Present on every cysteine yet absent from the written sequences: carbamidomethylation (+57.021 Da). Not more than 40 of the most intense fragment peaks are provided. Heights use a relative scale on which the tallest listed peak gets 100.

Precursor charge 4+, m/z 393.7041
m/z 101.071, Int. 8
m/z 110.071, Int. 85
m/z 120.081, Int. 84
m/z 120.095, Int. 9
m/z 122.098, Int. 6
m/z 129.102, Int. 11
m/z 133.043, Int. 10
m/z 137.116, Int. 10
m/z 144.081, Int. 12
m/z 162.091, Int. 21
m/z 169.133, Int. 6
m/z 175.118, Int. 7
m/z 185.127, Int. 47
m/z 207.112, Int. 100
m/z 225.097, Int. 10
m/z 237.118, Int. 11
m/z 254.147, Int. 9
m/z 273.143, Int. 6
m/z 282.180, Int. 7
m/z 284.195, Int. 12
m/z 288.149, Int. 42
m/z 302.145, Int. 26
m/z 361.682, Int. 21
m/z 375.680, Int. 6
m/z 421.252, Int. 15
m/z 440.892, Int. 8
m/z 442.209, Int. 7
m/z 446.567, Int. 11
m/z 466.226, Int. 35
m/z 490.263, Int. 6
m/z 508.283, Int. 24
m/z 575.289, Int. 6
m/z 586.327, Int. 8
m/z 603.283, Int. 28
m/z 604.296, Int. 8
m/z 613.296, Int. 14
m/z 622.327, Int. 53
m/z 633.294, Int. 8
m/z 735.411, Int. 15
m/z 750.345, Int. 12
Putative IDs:
* SFSR(+10.01)PDHLNSHVR(+10.01) | 99%
Modifications: a heavy SILAC label on R4 and a heavy SILAC label on R13
Chemical formula: C54[13C]12H102N16[15N]8O20
Precursor mass error: +0.3 ppm
Explained intensity: 61%
Cleavages seen: 7 of 12
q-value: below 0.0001
From protein: Myc-associated zinc finger protein (MAZ, P56270)
Position in protein: 345-357
Observed mass: 1570.787 Da
Residues the ladder does not order: S1-F2, S3-H7
Labelled peaks: y1 (185.127), y2 (284.195), y3 (421.252), y4 (508.283), y5 (622.327), y6 (735.411), y11(3+) (446.567), a2 (207.112), SH internal (225.097), SR(+10.01) internal (254.147), SR(+10.01)PD internal (466.226), immonium H (110.071), immonium F (120.081)

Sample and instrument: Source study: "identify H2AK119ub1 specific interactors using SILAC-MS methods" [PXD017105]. The sample was sourced from Homo sapiens. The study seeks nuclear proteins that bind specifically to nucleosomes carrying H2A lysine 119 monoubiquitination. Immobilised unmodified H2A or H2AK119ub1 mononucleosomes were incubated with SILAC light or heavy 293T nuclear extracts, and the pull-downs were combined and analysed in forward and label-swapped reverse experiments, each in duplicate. Protease used: trypsin. Fragmentation by HCD; spectra measured on Q Exactive.